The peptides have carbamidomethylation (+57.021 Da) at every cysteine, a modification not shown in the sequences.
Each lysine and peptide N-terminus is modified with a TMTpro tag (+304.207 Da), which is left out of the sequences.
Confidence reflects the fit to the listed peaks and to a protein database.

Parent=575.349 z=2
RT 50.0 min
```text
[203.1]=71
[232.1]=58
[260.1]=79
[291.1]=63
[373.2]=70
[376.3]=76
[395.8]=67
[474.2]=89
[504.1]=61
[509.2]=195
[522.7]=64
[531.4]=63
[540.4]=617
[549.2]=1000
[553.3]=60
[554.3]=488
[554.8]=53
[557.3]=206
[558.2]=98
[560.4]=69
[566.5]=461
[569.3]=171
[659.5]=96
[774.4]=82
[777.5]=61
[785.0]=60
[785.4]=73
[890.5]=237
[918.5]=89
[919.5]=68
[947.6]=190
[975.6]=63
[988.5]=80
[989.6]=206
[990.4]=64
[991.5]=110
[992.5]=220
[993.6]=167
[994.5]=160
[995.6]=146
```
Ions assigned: 774.4 -> y8; 376.3 -> b1; 560.4 -> b3; 659.5 -> b4; 975.6 -> b8; 373.2 -> y4-17; 474.2 -> y5-17; 947.6 -> a8; 566.5 -> parent-18^2
Assignment: AALVTGASR
Posterior probability: 90%
Modified residues: only the fixed ones
Elemental formula: C43[13C]7H89N13[15N]2O15
Calculated mass: 1148.6838 Da
Share of listed intensity explained: 19%
Bonds covered: 4 of 8
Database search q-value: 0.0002
Order not fixed by the main ion series: A2-L3, T5-S8

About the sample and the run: The sample was taken from Streptomyces formicae. Enzyme used for proteolysis: trypsin. Note that the data were acquired on Orbitrap Eclipse with CID fragmentation. Fragments were measured at unit resolution, so match them within 0.5 m/z.